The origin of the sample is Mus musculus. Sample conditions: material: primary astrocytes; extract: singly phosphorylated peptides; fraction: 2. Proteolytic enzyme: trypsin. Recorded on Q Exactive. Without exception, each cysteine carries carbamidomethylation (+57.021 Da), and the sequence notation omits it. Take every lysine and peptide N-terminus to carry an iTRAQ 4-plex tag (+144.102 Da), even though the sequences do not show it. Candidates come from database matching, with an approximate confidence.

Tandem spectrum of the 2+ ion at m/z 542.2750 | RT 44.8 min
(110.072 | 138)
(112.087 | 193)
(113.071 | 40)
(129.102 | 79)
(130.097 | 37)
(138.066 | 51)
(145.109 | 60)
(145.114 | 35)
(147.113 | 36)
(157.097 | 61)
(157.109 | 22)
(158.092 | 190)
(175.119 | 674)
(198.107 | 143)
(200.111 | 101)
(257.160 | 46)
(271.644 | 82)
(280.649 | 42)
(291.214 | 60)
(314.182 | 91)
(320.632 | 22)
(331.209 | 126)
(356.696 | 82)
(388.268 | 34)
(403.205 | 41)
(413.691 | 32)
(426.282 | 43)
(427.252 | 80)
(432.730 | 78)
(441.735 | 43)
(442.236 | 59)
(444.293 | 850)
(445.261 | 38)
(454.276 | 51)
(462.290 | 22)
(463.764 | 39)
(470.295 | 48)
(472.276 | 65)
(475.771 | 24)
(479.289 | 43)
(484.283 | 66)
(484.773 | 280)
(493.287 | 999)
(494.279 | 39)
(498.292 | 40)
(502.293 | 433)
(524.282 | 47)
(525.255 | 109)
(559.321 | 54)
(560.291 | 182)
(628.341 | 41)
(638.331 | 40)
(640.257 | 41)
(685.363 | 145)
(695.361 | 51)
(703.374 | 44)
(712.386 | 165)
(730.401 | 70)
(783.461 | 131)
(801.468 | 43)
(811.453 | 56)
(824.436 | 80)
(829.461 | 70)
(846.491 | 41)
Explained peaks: immonium R-NH3 = 112.087 | internal-GV-CO = 129.102 | intact tag = 145.109 | internal-GV = 157.097 | y_1-H2O = 157.109 | y_1-NH3 = 158.092 | y_1 = 175.119 | y_2-NH3 = 257.160 | b_4-H3PO4++ = 271.644 | y_3-NH3 = 314.182 | b_4++ = 320.632 | y_3 = 331.209 | b_6-H3PO4++ = 356.696 | y_4-H2O = 426.282 | b_3-H3PO4 = 427.252 | y_4 = 444.293 | precursor-H3PO4++ = 493.287 | y_5 = 559.321 | y_6-H3PO4 = 628.341 | b_4 = 640.257 | y_7-H3PO4 = 685.363 | b_6-H3PO4 = 712.386 | b_7-H3PO4 = 811.453
Assignment: RGS(ph)DIGVR (very high, 99%)
Modified residues: phosphorylation on S3; Calculated mass: 1082.5356 Da; Mass error: -0.1 ppm; Share of listed intensity explained: 58%; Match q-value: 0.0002; Measured neutral mass: 1082.535 Da